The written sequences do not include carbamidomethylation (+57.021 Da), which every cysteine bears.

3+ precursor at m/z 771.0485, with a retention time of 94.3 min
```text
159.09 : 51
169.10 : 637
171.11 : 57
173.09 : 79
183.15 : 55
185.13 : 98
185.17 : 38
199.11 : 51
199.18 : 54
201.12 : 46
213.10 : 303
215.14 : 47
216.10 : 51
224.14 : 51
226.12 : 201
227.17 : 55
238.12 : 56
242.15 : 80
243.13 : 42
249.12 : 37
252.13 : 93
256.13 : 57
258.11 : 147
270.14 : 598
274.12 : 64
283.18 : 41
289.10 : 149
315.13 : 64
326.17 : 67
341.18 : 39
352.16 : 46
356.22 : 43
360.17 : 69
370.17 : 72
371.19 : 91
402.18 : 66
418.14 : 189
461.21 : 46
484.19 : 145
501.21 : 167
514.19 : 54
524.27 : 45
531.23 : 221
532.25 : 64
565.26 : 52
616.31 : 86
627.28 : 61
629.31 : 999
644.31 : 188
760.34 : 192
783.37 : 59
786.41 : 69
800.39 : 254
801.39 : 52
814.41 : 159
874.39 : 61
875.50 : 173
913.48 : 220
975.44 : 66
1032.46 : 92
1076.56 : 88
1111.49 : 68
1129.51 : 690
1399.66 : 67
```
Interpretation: LCQEILGVPATPGTNMPATFGH
Assignment confidence: very strong
Chemical formula: C101H159N27O31S2
Monoisotopic mass: 2310.1137 Da
Matched intensity: 79%
From protein: Thimet oligopeptidase (THOP1, P52888)
Organism: Homo sapiens
Order taken from the database: L1-C2, L6-G7, P9-T11, G21-H22
Fragment matches: 629.31 (y6) | 1129.51 (y11) | 169.10 (internal-PA) | 270.14 (internal-PAT) | 213.10 (y2) | 531.23 (b4) | 913.48 (b8) | 760.34 (y7) | 418.14 (internal-CQE) | 644.31 (b5) | 501.21 (internal-PGTNM) | 814.41 (b7) | 289.10 (internal-CQ) | 258.11 (internal-QE) | 252.13 (internal-PAT-H2O) | 1032.46 (y10) | 371.19 (internal-QEI) | 616.31 (a5) | 173.09 (internal-AT) | 370.17 (internal-PGTN) | 786.41 (a7) | 360.17 (y3) | 1111.49 (y11-H2O) | 402.18 (b3) | 975.44 (y9) | 274.12 (b2) | 532.25 (y5) | 874.39 (y8) | 627.28 (b5-NH3) | 256.13 (internal-TPG) | 171.11 (internal-LG) | 238.12 (internal-TPG-H2O) | 227.17 (internal-IL) | 199.18 (internal-IL-CO) | 514.19 (b4-NH3) | 565.26 (y11++) | 199.11 (internal-TP) | 216.10 (internal-TN) | 215.14 (internal-EI-CO) | 461.21 (y4) | 356.22 (internal-EIL) | 243.13 (internal-EI) | 249.12 (internal-TF)

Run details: The sample was sourced from Homo sapiens. Fragment ions were generated by HCD.